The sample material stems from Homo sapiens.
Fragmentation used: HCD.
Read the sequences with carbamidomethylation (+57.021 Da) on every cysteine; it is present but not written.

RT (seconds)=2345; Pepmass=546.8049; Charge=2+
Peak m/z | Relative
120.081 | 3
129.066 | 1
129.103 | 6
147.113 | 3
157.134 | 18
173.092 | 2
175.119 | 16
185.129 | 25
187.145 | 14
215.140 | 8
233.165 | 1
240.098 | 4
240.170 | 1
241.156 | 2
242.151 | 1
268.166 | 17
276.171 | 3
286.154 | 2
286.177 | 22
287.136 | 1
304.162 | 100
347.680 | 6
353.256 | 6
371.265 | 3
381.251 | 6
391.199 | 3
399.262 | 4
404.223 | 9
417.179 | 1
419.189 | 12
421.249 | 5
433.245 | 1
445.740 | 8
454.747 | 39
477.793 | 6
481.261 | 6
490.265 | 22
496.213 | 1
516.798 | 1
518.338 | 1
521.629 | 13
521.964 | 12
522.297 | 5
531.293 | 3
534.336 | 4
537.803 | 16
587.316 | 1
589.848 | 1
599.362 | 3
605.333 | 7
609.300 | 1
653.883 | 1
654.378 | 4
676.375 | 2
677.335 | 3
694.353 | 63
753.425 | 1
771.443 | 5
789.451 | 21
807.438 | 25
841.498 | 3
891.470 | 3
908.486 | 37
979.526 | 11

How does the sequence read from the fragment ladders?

Charge 2+ and m/z 546.8049 put the neutral mass of the precursor at 1091.595 Da.

Series: y; read from: C-terminus; start: water plus a proton (19.018):
y1 175.119: +156.101 = R
y2 304.162: +129.043 = E
y3 419.189: +115.027 = D
y5 694.353: +275.164 = a mass that would fit F + K
y6 807.438: +113.085 = L/I
y7 908.486: +101.048 = T
y8 979.526: +71.040 = A
Beyond the last y ion, up to the whole peptide (MH+): 113.08 = L/I

The b series goes from the N-terminus, and its starting value is a proton (1.007):
b2 185.129: +184.122 = a mass that would fit A + L/I
b3 286.177: +101.048 = T
b4 399.262: +113.085 = L/I
b 789.451: +390.189 = residues not identified by this step
Last b -> MH+ - H2O (whole peptide): 285.14 = a mass that would fit E + R, or V + W

Partial sequence: LATL[gap 275.164]DER. L is written for L/I.

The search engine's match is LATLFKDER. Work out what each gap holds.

275.164: FK, 275.163 by calculation
Whole peptide: calculated 1091.598 Da, measured 1091.595.

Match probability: 99%
Peak identities:
120.081 Imm-F
157.134 a2
173.092 internal AT
175.119 y1
185.129 b2
187.145 internal TL-28
215.140 internal TL
268.166 b3-18
276.171 internal FK
286.154 y2-18
286.177 b3
287.136 y2-17
304.162 y2
347.680 y5^2+
371.265 a4
381.251 b4-18
391.199 internal FKD
399.262 b4
404.223 y6^2+
419.189 y3
433.245 internal ATLF
445.740 y7-18^2+
454.747 y7^2+
481.261 y8-18^2+
490.265 y8^2+
537.803 prec-18^2+
694.353 y5
771.443 b7-18
789.451 b7
807.438 y6
908.486 y7
979.526 y8